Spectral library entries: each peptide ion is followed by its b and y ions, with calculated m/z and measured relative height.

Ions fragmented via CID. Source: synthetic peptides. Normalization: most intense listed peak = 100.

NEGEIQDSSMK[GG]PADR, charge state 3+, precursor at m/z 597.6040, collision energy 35
175.119 (1) y(1) / 181.095 (1) y(3)++ / 229.622 (2) y(4)++ /
244.093 (13) b(2) / 290.146 (3) y(2) / 301.114 (2) b(3) /
350.690 (8) y(5)++ / 361.183 (1) y(3) / 416.211 (4) y(6)++ /
430.157 (7) b(4) / 458.236 (35) y(4) / 459.727 (22) y(7)++ /
503.243 (12) y(8)++ / 543.241 (6) b(5) / 560.756 (8) y(9)++ /
624.786 (9) y(10)++ / 667.288 (8) b(11)++ / 671.299 (2) b(6) /
681.328 (34) y(11)++ / 700.374 (6) y(5) / 715.814 (1) b(12)++ /
745.849 (10) y(12)++ / 751.333 (2) b(13)++ / 774.360 (100) y(13)++ /
786.326 (4) b(7) / 808.846 (4) b(14)++ / 831.414 (3) y(6) /
838.881 (5) y(14)++ / 873.358 (1) b(8) / 918.446 (2) y(7) /
1005.478 (1) y(8) / 1091.431 (3) b(10) / 1120.505 (1) y(9)

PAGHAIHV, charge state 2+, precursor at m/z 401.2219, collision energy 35
169.097 (9) b(2) / 226.119 (3) b(3) / 255.145 (22) y(2) /
288.666 (2) y(5)++ / 317.177 (13) y(6)++ / 342.682 (100) b(7)++ /
352.696 (18) y(7)++ / 363.178 (6) b(4) / 368.229 (5) y(3) /
434.215 (8) b(5) / 439.266 (8) y(4) / 547.299 (23) b(6) /
576.325 (4) y(5) / 633.347 (29) y(6) / 684.358 (6) b(7) /
704.384 (10) y(7)

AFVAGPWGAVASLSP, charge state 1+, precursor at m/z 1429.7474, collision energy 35
729.372 (2) b(7) / 786.393 (2) b(8) / 857.430 (9) b(9) /
956.499 (16) b(10) / 1027.536 (22) b(11) / 1041.536 (3) y(11) /
1112.573 (3) y(12) / 1114.568 (7) b(12) / 1227.652 (57) b(13) /
1314.684 (100) b(14)

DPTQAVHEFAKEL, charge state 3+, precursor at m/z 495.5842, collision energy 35
195.123 (13) y(3)++ / 213.087 (26) b(2) / 230.642 (3) y(4)++ /
261.145 (6) y(2) / 314.135 (8) b(3) / 368.697 (2) y(6)++ /
375.182 (7) b(7)++ / 389.239 (6) y(3) / 437.227 (33) y(7)++ /
439.704 (15) b(8)++ / 442.193 (17) b(4) / 460.277 (13) y(4) /
486.761 (42) y(8)++ / 513.230 (10) b(5) / 522.280 (45) y(9)++ /
548.757 (5) b(10)++ / 586.309 (62) y(10)++ / 607.345 (9) y(5) /
612.299 (21) b(6) / 636.833 (100) y(11)++ / 677.325 (38) b(12)++ /
685.359 (6) y(12)++ / 736.388 (7) y(6) / 749.358 (2) b(7) /
873.446 (2) y(7)

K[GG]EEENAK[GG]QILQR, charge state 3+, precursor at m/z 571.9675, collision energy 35
175.119 (7) y(1) / 303.178 (22) y(2) / 315.640 (3) b(4)++ /
329.206 (3) y(5)++ / 372.188 (13) b(2) / 408.180 (2) b(6)++ /
416.262 (73) y(3) / 450.275 (33) y(6)++ / 485.793 (21) y(7)++ /
501.230 (16) b(3) / 529.346 (100) y(4) / 542.815 (10) y(8)++ /
593.278 (26) b(8)++ / 607.336 (6) y(9)++ / 630.273 (9) b(4) /
649.820 (42) b(9)++ / 657.404 (90) y(5) / 671.857 (17) y(10)++ /
706.362 (13) b(10)++ / 736.379 (4) y(11)++ / 744.316 (19) b(5) /
770.392 (9) b(11)++ / 815.353 (30) b(6) / 899.542 (4) y(6) /
1057.491 (4) b(7)

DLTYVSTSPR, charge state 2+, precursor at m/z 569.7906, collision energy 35
175.119 (3) y(1) / 229.118 (9) b(2) / 272.172 (21) y(2) /
330.166 (20) b(3) / 359.204 (37) y(3) / 405.211 (1) y(7)++ /
455.735 (31) y(8)++ / 460.251 (20) y(4) / 493.229 (15) b(4) /
512.277 (6) y(9)++ / 547.283 (100) y(5) / 592.298 (39) b(5) /
646.352 (62) y(6) / 679.330 (47) b(6) / 780.377 (8) b(7) /
809.415 (47) y(7) / 867.409 (13) b(8) / 910.463 (34) y(8) /
964.462 (2) b(9)